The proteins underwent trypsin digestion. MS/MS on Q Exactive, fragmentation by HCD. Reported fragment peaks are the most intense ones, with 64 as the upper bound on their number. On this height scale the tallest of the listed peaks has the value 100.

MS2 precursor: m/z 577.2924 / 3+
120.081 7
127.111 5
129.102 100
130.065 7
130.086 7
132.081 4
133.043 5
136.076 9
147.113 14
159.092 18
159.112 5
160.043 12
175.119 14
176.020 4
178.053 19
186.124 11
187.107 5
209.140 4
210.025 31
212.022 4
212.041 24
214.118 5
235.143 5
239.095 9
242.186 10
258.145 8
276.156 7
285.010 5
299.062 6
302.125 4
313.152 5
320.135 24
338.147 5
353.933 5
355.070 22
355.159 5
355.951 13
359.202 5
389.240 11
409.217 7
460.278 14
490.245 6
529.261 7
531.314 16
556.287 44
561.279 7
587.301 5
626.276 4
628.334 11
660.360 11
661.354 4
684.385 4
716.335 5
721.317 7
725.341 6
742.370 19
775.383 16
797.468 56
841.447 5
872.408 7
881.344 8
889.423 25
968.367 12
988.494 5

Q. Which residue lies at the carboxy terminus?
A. It is lysine (K).

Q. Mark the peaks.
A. 147.11 is y1 | 276.16 is y2 | 389.24 is y3 | 460.28 is y4 | 531.31 is y5 | 660.36 is y6 | 775.38 is y7 | 889.42 is y8 | 988.49 is y9 | 529.26 is b5 | 628.33 is b6 | 742.37 is b7 | 841.45 is b8 | 129.10 is y1-H2O | 130.09 is y1-NH3 | 258.15 is y2-H2O | 872.41 is y8-NH3 | 725.34 is b7-NH3

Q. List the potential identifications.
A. VKEDGVNVNDEAALEK
Certainty: confident
Probably co-isolated: WSC(+57.02)C(+57.02)AMSPR (2+), giving 175.12 is y1 | 359.20 is y3 | 490.25 is y4 | 561.28 is y5 | 721.32 is y6 | 881.34 is y7